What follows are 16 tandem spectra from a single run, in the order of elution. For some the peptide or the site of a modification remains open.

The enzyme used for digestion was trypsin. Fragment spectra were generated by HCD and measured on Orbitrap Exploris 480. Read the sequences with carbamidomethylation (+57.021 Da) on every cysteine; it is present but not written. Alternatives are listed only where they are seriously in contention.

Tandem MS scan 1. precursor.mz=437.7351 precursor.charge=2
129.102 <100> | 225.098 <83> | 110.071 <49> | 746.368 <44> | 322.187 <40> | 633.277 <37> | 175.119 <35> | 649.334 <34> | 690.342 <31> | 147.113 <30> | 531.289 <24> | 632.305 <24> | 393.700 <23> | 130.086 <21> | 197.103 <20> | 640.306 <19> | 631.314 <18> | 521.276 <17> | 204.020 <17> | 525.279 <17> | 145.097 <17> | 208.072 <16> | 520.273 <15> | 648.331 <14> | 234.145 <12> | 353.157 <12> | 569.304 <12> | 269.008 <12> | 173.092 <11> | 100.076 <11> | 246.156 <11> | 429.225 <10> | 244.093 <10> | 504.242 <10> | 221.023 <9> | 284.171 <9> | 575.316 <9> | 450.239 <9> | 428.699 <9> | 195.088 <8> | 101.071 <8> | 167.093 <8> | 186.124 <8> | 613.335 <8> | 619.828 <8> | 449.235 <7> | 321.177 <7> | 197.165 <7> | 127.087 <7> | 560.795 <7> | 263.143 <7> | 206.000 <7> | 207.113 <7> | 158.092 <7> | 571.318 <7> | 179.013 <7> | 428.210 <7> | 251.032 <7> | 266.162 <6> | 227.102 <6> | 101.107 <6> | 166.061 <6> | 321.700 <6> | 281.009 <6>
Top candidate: KLEEEAR
Match confidence: 90%
Annotated peaks:
- a1, 101.107
- y1-NH3, 158.092
- y1, 175.119
- y2, 246.156
- p-NH3^2+, 429.225
- y4, 504.242
- y6, 746.368

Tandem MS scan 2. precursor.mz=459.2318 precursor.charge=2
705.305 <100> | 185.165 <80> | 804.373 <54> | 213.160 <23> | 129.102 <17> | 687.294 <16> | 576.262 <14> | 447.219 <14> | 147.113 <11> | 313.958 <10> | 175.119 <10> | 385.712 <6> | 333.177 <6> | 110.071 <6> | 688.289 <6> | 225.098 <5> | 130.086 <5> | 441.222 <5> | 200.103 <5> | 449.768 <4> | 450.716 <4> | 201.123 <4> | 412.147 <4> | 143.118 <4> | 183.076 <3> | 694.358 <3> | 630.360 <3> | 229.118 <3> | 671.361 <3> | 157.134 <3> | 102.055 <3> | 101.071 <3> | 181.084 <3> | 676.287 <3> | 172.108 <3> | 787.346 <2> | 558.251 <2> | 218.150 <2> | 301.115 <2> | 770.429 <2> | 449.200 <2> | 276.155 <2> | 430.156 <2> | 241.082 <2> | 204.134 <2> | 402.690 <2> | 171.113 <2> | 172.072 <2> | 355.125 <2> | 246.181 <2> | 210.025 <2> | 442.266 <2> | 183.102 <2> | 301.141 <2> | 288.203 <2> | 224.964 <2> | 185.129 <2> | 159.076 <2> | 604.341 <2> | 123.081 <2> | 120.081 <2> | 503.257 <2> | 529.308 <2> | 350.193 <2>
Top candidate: IVEENGEK
Match confidence: 99%
Annotated peaks:
- imm E, 102.055
- y1-H2O, 129.102
- y1-NH3, 130.086
- y1, 147.113
- NG internal, 172.072
- a2, 185.165
- VE-CO internal, 201.123
- b2, 213.160
- VE internal, 229.118
- y2, 276.155
- ENG internal, 301.115
- y3, 333.177
- y7^2+, 402.690
- EENG internal, 430.156
- y4, 447.219
- p-NH3^2+, 450.716
- y5-H2O, 558.251
- y5, 576.262
- y6-H2O, 687.294
- y6, 705.305
- y7-NH3, 787.346
- y7, 804.373

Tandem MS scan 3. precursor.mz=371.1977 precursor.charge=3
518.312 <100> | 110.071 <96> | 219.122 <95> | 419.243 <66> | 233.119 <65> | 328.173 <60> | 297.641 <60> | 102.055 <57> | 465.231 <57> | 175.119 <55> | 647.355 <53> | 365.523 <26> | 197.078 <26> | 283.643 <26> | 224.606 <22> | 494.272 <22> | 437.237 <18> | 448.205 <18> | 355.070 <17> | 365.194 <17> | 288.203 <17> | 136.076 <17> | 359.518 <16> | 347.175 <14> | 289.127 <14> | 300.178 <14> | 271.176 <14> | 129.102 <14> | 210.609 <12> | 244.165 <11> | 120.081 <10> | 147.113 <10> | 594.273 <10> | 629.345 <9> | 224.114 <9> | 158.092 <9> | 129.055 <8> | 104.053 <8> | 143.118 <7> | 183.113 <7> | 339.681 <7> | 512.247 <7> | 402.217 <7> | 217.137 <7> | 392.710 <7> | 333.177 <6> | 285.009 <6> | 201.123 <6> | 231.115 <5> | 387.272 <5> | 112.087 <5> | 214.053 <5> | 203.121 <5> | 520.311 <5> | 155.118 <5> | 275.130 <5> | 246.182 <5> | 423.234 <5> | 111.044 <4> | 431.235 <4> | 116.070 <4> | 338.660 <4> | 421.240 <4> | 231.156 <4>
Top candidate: RGNHEVMIR
Match confidence: 99%
Annotated peaks:
- imm E, 102.055
- imm M, 104.053
- imm H, 110.071
- imm R-NH3, 112.087
- y1-NH3, 158.092
- y1, 175.119
- VM-CO internal, 203.121
- b4-H2O^2+, 224.114
- b4-NH3^2+, 224.606
- VM internal, 231.115
- b4^2+, 233.119
- y2-NH3, 271.176
- y2, 288.203
- b5-NH3^2+, 289.127
- b5^2+, 297.641
- a3, 300.178
- b3, 328.173
- b6-NH3^2+, 338.660
- b6^2+, 347.175
- p-H2O^3+, 365.194
- p-NH3^3+, 365.523
- y6^2+, 392.710
- y3-NH3, 402.217
- y3, 419.243
- a4, 437.237
- b4-NH3, 448.205
- b4, 465.231
- y4, 518.312
- b5, 594.273
- y5-H2O, 629.345
- y5, 647.355

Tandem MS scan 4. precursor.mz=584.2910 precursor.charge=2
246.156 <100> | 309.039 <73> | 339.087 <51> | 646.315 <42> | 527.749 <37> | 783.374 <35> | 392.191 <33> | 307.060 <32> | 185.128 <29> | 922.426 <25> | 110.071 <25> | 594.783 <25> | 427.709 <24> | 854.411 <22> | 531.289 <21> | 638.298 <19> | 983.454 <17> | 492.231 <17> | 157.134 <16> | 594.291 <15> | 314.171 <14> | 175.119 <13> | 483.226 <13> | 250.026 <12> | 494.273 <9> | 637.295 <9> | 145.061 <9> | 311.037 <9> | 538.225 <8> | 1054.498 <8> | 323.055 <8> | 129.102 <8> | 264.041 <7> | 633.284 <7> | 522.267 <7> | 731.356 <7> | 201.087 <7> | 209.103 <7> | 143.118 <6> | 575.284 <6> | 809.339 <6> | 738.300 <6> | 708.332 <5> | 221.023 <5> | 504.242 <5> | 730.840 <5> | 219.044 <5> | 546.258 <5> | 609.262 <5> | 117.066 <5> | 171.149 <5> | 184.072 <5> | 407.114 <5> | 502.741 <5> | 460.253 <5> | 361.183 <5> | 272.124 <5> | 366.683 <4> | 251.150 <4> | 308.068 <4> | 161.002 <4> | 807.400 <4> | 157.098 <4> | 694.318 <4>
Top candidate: IAEAHDAVDAR
Match confidence: 99%
Annotated peaks:
- imm H, 110.071
- a2, 157.134
- y1, 175.119
- b2, 185.128
- AE internal, 201.087
- AH internal, 209.103
- y2, 246.156
- AEA internal, 272.124
- b3, 314.171
- y3, 361.183
- y7^2+, 392.191
- y8^2+, 427.709
- y4, 460.253
- y9-H2O^2+, 483.226
- y9^2+, 492.231
- a5, 494.273
- b5, 522.267
- y10^2+, 527.749
- y5, 531.289
- p-H2O^2+, 575.284
- b6, 637.295
- y6, 646.315
- b7, 708.332
- y7, 783.374
- b8, 807.400
- y8, 854.411
- b9, 922.426
- y9, 983.454
- y10, 1054.498

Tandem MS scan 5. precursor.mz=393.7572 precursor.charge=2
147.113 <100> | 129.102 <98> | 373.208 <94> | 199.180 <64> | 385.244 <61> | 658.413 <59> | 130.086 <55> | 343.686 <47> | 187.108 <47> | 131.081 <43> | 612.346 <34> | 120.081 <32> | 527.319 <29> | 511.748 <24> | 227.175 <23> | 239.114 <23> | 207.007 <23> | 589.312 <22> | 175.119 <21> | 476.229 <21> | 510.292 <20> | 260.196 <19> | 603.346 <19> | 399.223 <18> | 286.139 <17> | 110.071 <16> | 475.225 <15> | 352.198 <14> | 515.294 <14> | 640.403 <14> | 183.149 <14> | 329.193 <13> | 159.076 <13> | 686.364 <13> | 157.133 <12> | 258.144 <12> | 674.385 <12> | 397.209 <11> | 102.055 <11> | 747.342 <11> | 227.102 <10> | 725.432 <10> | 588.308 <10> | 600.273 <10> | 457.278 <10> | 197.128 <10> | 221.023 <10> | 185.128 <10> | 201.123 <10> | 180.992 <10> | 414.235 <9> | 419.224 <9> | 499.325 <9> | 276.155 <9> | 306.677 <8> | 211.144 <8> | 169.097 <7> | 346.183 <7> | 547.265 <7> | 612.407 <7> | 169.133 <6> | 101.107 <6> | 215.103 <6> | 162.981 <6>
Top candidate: KVADILK
Match confidence: 30%
Other contenders: KGEVLIK (25%)
More than one sequence is compatible with the scan.
Annotated peaks (top candidate):
- a1, 101.107
- y1-H2O, 129.102
- y1-NH3, 130.086
- y1, 147.113
- b2-NH3, 211.144
- y2, 260.196
- VAD internal, 286.139
- p-NH3^2+, 385.244
- b4-NH3, 397.209
- VADI internal, 399.223
- b4, 414.235
- a5, 499.325
- b5-NH3, 510.292
- b5, 527.319
- a6, 612.407
- b6, 640.403
- y6, 658.413

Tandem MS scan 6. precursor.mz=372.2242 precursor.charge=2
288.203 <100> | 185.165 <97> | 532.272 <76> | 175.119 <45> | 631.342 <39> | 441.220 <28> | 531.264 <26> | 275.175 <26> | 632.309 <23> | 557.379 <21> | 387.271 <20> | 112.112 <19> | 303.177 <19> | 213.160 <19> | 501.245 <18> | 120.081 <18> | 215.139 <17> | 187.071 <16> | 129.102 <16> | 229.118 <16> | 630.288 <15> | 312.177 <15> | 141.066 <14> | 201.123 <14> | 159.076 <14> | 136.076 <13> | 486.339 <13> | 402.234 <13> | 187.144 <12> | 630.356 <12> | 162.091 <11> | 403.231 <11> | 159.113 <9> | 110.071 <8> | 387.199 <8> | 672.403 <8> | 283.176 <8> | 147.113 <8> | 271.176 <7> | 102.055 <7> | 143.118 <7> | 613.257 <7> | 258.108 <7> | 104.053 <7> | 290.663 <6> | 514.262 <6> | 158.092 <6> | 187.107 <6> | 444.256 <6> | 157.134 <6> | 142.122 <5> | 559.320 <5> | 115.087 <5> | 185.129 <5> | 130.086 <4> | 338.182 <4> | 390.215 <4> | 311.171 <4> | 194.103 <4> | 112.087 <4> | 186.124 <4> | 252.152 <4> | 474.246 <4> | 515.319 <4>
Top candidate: ADAVVLR
Match confidence: 99%
Annotated peaks:
- imm R-NH3, 112.087
- y1-NH3, 158.092
- a2, 159.076
- y1, 175.119
- b2, 187.071
- b3, 258.108
- y2-NH3, 271.176
- y2, 288.203
- y3, 387.271
- y4, 486.339
- y5, 557.379
- y6, 672.403

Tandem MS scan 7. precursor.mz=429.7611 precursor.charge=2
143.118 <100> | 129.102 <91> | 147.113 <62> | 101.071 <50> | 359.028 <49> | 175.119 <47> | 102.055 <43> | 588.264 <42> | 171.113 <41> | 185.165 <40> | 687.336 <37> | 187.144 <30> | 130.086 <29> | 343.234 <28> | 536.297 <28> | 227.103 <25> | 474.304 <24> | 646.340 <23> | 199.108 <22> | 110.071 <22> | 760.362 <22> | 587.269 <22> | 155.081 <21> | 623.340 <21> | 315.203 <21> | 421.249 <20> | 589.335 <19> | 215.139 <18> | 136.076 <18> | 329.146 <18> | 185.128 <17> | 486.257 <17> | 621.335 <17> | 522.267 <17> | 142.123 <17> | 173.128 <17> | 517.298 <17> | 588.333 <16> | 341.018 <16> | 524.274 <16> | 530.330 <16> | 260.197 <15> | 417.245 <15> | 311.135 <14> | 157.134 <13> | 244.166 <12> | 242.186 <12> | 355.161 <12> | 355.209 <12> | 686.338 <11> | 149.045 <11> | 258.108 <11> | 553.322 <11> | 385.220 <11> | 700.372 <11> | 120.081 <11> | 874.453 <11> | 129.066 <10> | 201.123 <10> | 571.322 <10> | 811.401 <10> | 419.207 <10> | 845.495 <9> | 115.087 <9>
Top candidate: RLDSVLR
Match confidence: 90%
Annotated peaks:
- y1, 175.119
- b3, 385.220
- p-NH3^2+, 421.249
- y4, 474.304
- b5, 571.322
- y5, 589.335

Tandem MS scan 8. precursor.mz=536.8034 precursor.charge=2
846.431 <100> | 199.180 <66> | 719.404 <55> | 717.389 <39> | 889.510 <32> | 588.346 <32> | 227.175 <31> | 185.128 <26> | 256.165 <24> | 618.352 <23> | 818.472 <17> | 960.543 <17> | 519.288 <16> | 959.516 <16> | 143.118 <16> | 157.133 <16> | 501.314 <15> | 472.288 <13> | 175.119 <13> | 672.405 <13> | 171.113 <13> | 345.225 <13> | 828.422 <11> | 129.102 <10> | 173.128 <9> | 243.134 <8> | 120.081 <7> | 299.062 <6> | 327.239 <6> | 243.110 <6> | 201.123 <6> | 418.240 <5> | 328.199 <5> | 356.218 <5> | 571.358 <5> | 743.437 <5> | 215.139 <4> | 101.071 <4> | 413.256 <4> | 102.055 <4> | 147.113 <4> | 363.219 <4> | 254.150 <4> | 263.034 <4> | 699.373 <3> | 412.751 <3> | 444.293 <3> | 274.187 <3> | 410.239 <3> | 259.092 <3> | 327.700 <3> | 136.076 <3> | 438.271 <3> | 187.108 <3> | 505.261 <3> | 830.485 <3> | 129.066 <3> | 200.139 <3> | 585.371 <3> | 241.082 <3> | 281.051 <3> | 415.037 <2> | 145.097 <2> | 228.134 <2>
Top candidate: LLEESGVAVR
Match confidence: 99%
Annotated peaks:
- imm E, 102.055
- VA-CO internal, 143.118
- VA internal, 171.113
- y1, 175.119
- a2, 199.180
- LE-CO internal, 215.139
- b2, 227.175
- GVA internal, 228.134
- EE-H2O internal, 241.082
- LE internal, 243.134
- EE internal, 259.092
- y2, 274.187
- y3-NH3, 328.199
- y3, 345.225
- b3, 356.218
- y4, 444.293
- y5, 501.314
- y6, 588.346
- y7-H2O, 699.373
- y7, 717.389
- y8-H2O, 828.422
- y8, 846.431
- y9, 959.516

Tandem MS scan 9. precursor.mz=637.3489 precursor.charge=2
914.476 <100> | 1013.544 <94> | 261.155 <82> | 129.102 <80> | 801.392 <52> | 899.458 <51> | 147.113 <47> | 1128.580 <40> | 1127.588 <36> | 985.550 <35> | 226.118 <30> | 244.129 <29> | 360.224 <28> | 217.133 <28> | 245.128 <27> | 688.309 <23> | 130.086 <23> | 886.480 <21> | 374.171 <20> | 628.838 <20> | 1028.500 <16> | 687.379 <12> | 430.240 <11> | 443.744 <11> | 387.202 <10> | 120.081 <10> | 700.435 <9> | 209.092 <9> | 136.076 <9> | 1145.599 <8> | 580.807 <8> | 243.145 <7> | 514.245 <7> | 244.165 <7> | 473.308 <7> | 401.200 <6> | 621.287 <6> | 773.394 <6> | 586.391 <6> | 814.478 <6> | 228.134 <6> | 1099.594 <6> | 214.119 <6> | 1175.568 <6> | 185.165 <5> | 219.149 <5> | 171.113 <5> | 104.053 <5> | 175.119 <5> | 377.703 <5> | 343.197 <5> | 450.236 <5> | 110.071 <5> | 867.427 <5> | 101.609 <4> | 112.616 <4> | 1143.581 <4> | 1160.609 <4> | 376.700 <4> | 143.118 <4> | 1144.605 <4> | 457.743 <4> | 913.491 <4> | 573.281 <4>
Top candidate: LGMDRDIIVNK
Match confidence: 99%
Annotated peaks:
- imm M, 104.053
- y1-H2O, 129.102
- y1-NH3, 130.086
- a2, 143.118
- y1, 147.113
- b2, 171.113
- VN internal, 214.119
- y2-H2O, 243.145
- y2-NH3, 244.129
- y2, 261.155
- y3-NH3, 343.197
- y3, 360.224
- b7^2+, 401.200
- b8^2+, 457.743
- y4, 473.308
- b5, 573.281
- y10^2+, 580.807
- y5, 586.391
- p-NH3^2+, 628.838
- b6, 688.309
- a7, 773.394
- b7, 801.392
- a8, 886.480
- b8, 914.476
- a9, 985.550
- b9, 1013.544
- a10, 1099.594
- b10, 1127.588
- y10-NH3, 1143.581
- y10, 1160.609

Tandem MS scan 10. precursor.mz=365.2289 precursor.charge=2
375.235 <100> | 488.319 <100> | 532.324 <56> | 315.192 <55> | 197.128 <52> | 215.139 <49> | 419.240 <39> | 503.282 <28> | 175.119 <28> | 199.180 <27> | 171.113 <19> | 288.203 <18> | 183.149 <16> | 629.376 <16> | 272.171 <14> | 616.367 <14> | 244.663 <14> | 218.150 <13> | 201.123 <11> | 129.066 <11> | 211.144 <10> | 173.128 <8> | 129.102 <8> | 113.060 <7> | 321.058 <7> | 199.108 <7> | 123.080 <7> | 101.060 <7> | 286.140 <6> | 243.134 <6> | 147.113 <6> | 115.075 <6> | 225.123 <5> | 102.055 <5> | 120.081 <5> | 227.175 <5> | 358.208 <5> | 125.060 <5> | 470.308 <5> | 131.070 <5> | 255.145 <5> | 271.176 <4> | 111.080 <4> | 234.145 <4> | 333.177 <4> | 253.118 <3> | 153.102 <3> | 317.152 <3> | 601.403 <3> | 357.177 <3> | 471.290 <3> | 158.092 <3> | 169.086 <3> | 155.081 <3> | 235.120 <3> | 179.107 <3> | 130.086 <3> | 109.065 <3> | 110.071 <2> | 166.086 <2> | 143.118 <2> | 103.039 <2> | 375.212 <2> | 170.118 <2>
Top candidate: LLGLDAK
Match confidence: 75%
Other contenders: LLDGLAK (15%)
More than one sequence is compatible with the scan.
Annotated peaks (top candidate):
- y1-H2O, 129.102
- y1-NH3, 130.086
- y1, 147.113
- a2, 199.180
- y2-NH3, 201.123
- y2, 218.150
- b2, 227.175
- y3, 333.177
- y5, 503.282
- y6, 616.367

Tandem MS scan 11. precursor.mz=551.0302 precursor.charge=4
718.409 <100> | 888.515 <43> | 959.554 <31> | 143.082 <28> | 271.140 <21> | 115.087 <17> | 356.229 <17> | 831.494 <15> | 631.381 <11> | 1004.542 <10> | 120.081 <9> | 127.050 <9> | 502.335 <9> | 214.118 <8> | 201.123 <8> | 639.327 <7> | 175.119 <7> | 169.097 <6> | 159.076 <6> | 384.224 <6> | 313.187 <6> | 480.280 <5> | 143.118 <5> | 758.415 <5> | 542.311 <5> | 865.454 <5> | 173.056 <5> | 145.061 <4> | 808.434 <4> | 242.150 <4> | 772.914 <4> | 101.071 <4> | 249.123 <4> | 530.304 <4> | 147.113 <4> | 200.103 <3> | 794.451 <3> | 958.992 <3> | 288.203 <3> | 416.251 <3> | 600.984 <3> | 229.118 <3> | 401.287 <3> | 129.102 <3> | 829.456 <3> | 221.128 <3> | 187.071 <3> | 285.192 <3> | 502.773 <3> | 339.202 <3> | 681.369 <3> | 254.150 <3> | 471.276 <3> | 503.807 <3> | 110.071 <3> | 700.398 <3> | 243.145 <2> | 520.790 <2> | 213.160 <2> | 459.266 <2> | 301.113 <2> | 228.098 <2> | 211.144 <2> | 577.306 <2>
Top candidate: GDIDANAFQHKPYLDQQLK
Match confidence: 45%
Other contenders: GDIDANAFQHKPYLDQQIK (45%)
These differ only by I and L, which have the same mass.
Annotated peaks (top candidate):
- imm Q, 101.071
- imm H, 110.071
- imm F, 120.081
- y1-H2O, 129.102
- a2, 145.061
- y1, 147.113
- b2, 173.056
- y8^2+, 502.773
- y14^3+, 577.306
- y15^3+, 600.984
- y16^3+, 639.327
- y12^2+, 772.914
- y13^2+, 808.434
- y14^2+, 865.454
- y8, 1004.542
Further peaks fit a co-eluting peptide: AAAGISETLLR (2+), giving b2 143.082, y1 175.119, b3 214.118, b4 271.140, y2 288.203, b5 384.224, y3 401.287, y4 502.335, y5 631.381, y6 718.409, y7 831.494, y8 888.515, y9 959.554

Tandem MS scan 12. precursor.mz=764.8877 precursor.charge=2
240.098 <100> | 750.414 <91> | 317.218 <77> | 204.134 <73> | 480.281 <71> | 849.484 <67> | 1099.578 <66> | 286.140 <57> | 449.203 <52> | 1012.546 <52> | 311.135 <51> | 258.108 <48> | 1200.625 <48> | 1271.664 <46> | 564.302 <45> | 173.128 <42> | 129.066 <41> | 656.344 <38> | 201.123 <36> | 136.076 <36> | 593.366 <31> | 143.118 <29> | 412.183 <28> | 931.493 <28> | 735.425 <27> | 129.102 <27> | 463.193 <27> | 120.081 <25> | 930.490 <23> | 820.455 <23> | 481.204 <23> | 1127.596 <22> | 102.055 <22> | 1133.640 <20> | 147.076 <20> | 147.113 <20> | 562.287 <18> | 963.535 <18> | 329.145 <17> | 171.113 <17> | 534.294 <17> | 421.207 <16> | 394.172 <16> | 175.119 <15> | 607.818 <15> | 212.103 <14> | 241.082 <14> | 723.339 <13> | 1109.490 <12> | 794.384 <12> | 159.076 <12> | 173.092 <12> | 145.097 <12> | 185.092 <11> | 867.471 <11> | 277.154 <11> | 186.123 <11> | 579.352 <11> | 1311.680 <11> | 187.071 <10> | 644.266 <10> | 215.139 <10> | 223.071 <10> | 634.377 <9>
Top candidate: EQATSYVGNVYLGK
Match confidence: 99%
Annotated peaks:
- a1, 102.055
- y1-H2O, 129.102
- imm Y, 136.076
- LG-CO internal, 143.118
- AT-CO internal, 145.097
- y1, 147.113
- LG internal, 171.113
- AT internal, 173.092
- y2-H2O, 186.123
- y2, 204.134
- b2-H2O, 240.098
- b2-NH3, 241.082
- b2, 258.108
- YL internal, 277.154
- b3-H2O, 311.135
- y3, 317.218
- b3, 329.145
- b4-H2O, 412.183
- y4, 480.281
- y5, 579.352
- y7, 750.414
- y8, 849.484
- y9, 1012.546
- y10, 1099.578
- y11, 1200.625
- y12, 1271.664

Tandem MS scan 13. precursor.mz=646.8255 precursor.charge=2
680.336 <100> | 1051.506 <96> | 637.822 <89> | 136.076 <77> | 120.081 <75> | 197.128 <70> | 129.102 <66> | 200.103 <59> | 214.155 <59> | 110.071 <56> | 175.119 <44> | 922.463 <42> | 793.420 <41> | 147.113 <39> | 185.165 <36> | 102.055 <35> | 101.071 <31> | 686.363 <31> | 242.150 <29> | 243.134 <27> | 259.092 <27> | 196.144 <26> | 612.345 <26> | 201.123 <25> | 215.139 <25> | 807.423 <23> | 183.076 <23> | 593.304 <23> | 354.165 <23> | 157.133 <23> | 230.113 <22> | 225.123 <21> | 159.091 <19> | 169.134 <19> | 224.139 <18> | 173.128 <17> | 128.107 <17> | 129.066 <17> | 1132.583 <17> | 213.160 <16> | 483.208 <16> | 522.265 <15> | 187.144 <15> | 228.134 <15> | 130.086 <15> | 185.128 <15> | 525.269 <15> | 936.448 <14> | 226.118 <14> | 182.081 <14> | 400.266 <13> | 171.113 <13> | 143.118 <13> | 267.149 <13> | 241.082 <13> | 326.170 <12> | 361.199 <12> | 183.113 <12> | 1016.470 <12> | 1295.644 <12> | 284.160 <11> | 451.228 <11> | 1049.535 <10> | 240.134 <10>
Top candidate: QIEEISAAFER
Match confidence: 99%
Annotated peaks:
- a1, 101.071
- imm E, 102.055
- imm F, 120.081
- y1, 175.119
- a2, 214.155
- b2-H2O, 224.139
- b2-NH3, 225.123
- SAA internal, 230.113
- b2, 242.150
- b3-NH3, 354.165
- y3, 451.228
- b4-NH3, 483.208
- y4, 522.265
- y5, 593.304
- p-H2O^2+, 637.822
- y6, 680.336
- y7, 793.420
- y8, 922.463
- y9, 1051.506

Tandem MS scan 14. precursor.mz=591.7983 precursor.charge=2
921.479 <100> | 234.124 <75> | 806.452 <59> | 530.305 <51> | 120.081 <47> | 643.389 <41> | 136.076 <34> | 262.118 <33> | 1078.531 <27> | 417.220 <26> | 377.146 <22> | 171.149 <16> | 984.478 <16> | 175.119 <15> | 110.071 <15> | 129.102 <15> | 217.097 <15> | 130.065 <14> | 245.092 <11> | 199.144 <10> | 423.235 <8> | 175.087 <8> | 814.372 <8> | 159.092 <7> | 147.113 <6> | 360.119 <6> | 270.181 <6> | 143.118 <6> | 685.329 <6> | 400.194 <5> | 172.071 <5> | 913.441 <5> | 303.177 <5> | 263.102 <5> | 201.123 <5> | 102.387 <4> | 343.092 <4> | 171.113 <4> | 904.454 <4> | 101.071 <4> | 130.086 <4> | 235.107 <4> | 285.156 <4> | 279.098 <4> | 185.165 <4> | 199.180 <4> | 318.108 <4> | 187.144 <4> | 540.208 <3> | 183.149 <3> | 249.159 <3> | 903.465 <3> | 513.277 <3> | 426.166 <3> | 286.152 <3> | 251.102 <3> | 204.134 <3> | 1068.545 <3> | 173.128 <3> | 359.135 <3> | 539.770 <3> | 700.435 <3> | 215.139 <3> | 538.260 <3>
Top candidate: NFDYLLNQR
Match confidence: 99%
Annotated peaks:
- imm Q, 101.071
- imm F, 120.081
- imm Y, 136.076
- y1, 175.119
- a2, 234.124
- FD-CO internal, 235.107
- b2-NH3, 245.092
- DY-CO internal, 251.102
- b2, 262.118
- FD internal, 263.102
- DY internal, 279.098
- y2-NH3, 286.152
- y2, 303.177
- b3-H2O, 359.135
- b3-NH3, 360.119
- b3, 377.146
- y3-NH3, 400.194
- y3, 417.220
- FDY internal, 426.166
- y4-NH3, 513.277
- y4, 530.305
- b4, 540.208
- y5, 643.389
- y6, 806.452
- y7-H2O, 903.465
- y7-NH3, 904.454
- y7, 921.479
- y8, 1068.545

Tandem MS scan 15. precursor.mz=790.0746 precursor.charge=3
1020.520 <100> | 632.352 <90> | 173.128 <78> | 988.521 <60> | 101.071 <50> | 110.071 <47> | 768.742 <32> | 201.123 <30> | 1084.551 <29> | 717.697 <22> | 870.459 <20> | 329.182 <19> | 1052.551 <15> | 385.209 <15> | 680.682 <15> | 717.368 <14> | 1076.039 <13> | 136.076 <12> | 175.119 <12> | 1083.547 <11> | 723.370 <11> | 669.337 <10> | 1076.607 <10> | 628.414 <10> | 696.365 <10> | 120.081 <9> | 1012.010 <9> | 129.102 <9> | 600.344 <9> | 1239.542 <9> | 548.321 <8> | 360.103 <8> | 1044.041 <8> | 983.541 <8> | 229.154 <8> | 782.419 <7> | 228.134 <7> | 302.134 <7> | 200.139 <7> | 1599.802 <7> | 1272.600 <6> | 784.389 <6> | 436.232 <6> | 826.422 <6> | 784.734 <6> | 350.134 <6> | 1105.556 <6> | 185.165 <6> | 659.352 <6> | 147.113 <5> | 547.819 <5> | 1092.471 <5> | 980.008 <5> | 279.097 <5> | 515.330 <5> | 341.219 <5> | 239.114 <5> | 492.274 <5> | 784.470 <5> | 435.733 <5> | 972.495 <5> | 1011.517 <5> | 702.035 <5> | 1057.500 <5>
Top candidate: SIQPAM(ox)LRDDEILTHPVFNR
Match confidence: 90%
Annotated peaks:
- imm Q, 101.071
- imm H, 110.071
- imm F, 120.081
- a2, 173.128
- y1, 175.119
- b2, 201.123
- TH internal, 239.114
- b3, 329.182
- DDE internal, 360.103
- y6^2+, 385.209
- y7^2+, 435.733
- y3, 436.232
- y8^2+, 492.274
- y5, 632.352
- y17^3+, 680.682
- y18^3+, 723.370
- p-CH4SO^3+, 768.742
- y7, 870.459
- y8, 983.541
- y17-CH4SO^2+, 988.521
- y17-H2O^2+, 1011.517
- y17-NH3^2+, 1012.010
- y17^2+, 1020.520
- y18-CH4SO^2+, 1052.551
- y18-NH3^2+, 1076.039
- y18^2+, 1084.551
- b11, 1272.600
- b14, 1599.802

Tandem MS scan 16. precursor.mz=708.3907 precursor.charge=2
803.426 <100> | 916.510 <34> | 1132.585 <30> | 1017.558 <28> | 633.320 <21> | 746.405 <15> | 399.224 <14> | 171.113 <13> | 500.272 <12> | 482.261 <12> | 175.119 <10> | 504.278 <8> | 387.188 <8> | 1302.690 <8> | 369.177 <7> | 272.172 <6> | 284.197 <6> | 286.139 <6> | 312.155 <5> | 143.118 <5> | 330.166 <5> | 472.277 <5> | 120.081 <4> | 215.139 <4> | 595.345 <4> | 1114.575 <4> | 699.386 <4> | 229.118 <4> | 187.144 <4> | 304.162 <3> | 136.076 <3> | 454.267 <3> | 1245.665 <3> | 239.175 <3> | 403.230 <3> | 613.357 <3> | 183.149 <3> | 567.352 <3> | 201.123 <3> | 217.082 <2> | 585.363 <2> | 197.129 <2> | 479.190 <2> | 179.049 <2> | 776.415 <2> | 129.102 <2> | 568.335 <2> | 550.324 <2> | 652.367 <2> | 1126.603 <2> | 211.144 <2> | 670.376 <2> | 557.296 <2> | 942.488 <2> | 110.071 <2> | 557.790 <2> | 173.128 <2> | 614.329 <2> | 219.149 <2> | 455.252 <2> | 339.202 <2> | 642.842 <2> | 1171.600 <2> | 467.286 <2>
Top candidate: LGLDTLGIETVER
Match confidence: 99%
Annotated peaks:
- a2, 143.118
- b2, 171.113
- TV-CO internal, 173.128
- y1, 175.119
- TL-CO internal, 187.144
- TL-H2O internal, 197.129
- TV internal, 201.123
- TL internal, 215.139
- DT internal, 217.082
- LD internal, 229.118
- b3, 284.197
- GLD internal, 286.139
- y2, 304.162
- LDT-H2O internal, 312.155
- LDT internal, 330.166
- GLDT internal, 387.188
- b4, 399.224
- y3, 403.230
- a5, 472.277
- b5-H2O, 482.261
- b5, 500.272
- y4, 504.278
- y10-H2O^2+, 557.790
- a6, 585.363
- b6-H2O, 595.345
- b6, 613.357
- y11-H2O^2+, 614.329
- y5, 633.320
- y12-H2O^2+, 642.842
- b7-H2O, 652.367
- b7, 670.376
- p-H2O^2+, 699.386
- y6, 746.405
- y7, 803.426
- y8, 916.510
- y9, 1017.558
- y10-H2O, 1114.575
- y10, 1132.585
- y11, 1245.665
- y12, 1302.690